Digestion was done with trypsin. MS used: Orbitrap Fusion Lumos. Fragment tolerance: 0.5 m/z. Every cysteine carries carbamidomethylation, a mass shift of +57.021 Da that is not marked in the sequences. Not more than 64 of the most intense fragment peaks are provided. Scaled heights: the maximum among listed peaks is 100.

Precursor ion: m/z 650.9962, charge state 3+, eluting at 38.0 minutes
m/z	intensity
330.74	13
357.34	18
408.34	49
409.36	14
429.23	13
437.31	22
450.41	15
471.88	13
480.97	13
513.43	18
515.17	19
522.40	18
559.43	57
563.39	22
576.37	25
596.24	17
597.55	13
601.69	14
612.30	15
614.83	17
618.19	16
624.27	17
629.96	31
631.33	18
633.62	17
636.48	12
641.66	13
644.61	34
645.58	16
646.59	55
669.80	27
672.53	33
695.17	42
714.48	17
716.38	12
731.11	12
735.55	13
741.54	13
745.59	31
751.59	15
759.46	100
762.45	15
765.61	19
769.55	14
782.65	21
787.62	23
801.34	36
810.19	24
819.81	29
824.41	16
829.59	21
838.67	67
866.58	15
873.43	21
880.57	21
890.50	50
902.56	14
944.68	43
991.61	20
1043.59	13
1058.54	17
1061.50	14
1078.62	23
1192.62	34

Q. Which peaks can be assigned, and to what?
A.
b6(2+) 330.74
y3-NH3 357.34
b8(2+) 437.31
b9-H2O(2+) 471.88
b9(2+) 480.97
b10-H2O(2+) 522.40
y5 559.43
b5 563.39
b12-H2O(2+) 631.33
y12(2+) 646.59
y6 672.53
y13(2+) 695.17
b14-H2O(2+) 716.38
y7-H2O 741.54
y14(2+) 745.59
b7 or y7 759.46
y15(2+) 810.19
y16(2+) 838.67
b8 873.43
y8 890.50
y17(2+) 902.56
y9 991.61
b10-H2O 1043.59
b10 1061.50
y10 1078.62
b11 or y11 1192.62

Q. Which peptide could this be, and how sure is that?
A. M[Oxidation]KGETPVNSTMSIGQARK
Estimated confidence: 99%

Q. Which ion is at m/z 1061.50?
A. The signal at m/z 1061.50 corresponds to b10, namely the first 10 residues (MKGETPVNST), charge 1+.

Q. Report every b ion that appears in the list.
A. b5, b6, b8, b9 and b10.

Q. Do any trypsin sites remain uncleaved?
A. 2 (after K2 and R17).